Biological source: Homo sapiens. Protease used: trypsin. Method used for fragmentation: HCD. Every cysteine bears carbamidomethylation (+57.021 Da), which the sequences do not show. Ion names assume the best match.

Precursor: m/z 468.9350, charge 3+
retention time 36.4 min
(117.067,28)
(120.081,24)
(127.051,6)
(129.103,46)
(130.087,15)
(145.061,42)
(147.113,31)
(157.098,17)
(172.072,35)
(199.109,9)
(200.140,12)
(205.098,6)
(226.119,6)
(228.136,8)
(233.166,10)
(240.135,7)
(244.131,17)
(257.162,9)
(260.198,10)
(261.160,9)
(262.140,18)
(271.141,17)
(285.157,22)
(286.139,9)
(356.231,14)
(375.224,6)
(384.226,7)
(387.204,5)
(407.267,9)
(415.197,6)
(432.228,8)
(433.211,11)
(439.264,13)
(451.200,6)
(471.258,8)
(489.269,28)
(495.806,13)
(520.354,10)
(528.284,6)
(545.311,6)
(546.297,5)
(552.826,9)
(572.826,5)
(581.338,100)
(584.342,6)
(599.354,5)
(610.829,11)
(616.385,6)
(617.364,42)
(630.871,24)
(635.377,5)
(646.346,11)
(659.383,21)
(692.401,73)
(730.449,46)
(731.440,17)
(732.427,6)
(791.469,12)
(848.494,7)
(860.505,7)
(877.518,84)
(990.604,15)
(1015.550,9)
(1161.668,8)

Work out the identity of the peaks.
147.113: y1
262.140: y2
375.224: y3
489.269: y4
617.364: y5
730.449: y6
877.518: y7
439.264: y7^2+
990.604: y8
495.806: y8^2+
552.826: y9^2+
1161.668: y10
581.338: y10^2+
630.871: y11^2+
659.383: y12^2+
145.061: b2
244.131: b3
415.197: b5
528.284: b6
129.103: y1-18
130.087: y1-17
471.258: y4-18
599.354: y5-18
572.826: y10-17^2+
127.051: b2-18
226.119: b3-18
117.067: a2
157.098: int. GV
172.072: int. GN
200.140: int. NI-28
228.136: int. NI
233.166: int. IF-28
261.160: int. IF
271.141: int. VGN
285.157: int. GNI
356.231: int. IKN
384.226: int. VGNI
432.228: int. GNIF
120.081: immonium F

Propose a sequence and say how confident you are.
1. SGVGNIFIKNLDK - 99%

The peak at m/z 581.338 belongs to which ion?
It is y10^2+ at m/z 581.338: the last 10 residues (GNIFIKNLDK), charge 2+.